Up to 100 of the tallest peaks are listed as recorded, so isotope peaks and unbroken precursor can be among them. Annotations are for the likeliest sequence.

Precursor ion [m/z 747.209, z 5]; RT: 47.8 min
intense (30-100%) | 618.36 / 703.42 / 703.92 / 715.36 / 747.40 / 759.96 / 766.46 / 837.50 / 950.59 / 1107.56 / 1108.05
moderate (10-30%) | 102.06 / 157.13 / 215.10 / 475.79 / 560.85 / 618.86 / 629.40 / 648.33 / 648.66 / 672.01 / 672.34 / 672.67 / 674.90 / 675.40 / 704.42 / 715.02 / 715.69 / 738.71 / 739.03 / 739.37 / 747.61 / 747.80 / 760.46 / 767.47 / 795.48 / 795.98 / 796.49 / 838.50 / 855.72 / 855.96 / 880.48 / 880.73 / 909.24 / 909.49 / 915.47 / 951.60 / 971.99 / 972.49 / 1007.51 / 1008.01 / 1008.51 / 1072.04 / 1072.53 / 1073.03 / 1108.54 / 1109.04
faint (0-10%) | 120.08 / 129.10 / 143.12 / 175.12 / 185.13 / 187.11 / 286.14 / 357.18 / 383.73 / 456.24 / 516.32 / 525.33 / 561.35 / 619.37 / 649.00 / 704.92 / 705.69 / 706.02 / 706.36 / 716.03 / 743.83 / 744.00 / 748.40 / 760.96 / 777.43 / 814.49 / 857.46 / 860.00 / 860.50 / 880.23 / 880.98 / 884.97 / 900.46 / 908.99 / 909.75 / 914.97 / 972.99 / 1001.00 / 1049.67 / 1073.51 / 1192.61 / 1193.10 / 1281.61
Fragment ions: {"175.12": "y(1)", "516.32": "y(4)", "629.40": "y(5)", "766.46": "y(6)", "383.73": "y(6)^2", "837.50": "y(7)", "950.59": "y(8)", "475.79": "y(8)^2", "525.33": "y(9)^2", "560.85": "y(10)^2", "618.36": "y(11)^2", "674.90": "y(12)^2", "703.42": "y(13)^2", "759.96": "y(14)^2", "795.48": "y(15)^2", "860.00": "y(16)^2", "215.10": "b(2)", "857.46": "b(16)^2", "914.97": "b(17)^2", "971.99": "b(18)^2", "648.33": "b(18)^3", "1007.51": "b(19)^2", "672.01": "b(19)^3", "1072.04": "b(20)^2", "715.02": "b(20)^3", "1107.56": "b(21)^2", "738.71": "b(21)^3", "1192.61": "b(23)^2", "187.11": "a(2)", "157.13": "int(AL-CO)", "185.13": "int(AL)", "286.14": "int(GLD)", "357.18": "int(GLDA)", "102.06": "immonium E", "561.35": "y(10)^2 13C", "618.86": "y(11)^2 13C", "619.37": "y(11)^2 13C2", "648.66": "b(18)^3 13C", "649.00": "b(18)^3 13C2", "672.34": "b(19)^3 13C", "672.67": "b(19)^3 13C2", "675.40": "y(12)^2 13C", "703.92": "y(13)^2 13C", "704.42": "y(13)^2 13C2", "704.92": "y(13)^2 13C3", "715.36": "b(20)^3 13C", "715.69": "b(20)^3 13C2", "716.03": "b(20)^3 13C3", "739.03": "b(21)^3 13C", "739.37": "b(21)^3 13C2", "760.46": "y(14)^2 13C", "760.96": "y(14)^2 13C2", "767.47": "y(6) 13C", "795.98": "y(15)^2 13C", "796.49": "y(15)^2 13C2", "838.50": "y(7) 13C", "860.50": "y(16)^2 13C", "915.47": "b(17)^2 13C", "972.49": "b(18)^2 13C", "972.99": "b(18)^2 13C2", "1008.01": "b(19)^2 13C", "1008.51": "b(19)^2 13C2", "1072.53": "b(20)^2 13C", "1073.03": "b(20)^2 13C2", "1108.05": "b(21)^2 13C"}
Assignment: VDVGKAKLDSADNRLMDNAEALGLDAVLAHIEVLR 99%
Elemental formula: C160H271N47O53S; Monoisotopic mass: 3730.9676 Da; Intensity explained: 74%; Protein match: Type I secretion outer membrane protein, TolC family (DVU_1013, Q72DB6); Position in protein: 126-160; Taxon: Nitratidesulfovibrio vulgaris; Order not fixed by the main ion series: V1-D2, V3-M16, E32-L34

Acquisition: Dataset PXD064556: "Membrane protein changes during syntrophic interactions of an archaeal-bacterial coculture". The study's record names Nitratidesulfovibrio vulgaris str. Hildenborough and Methanococcus maripaludis S2. Recorded for this sample: material: whole cells; medium: CCMA medium, anaerobic, 37 °C; time: stationary phase. The enzyme used for digestion was trypsin. Data were collected with HCD fragmentation on Orbitrap Exploris 480.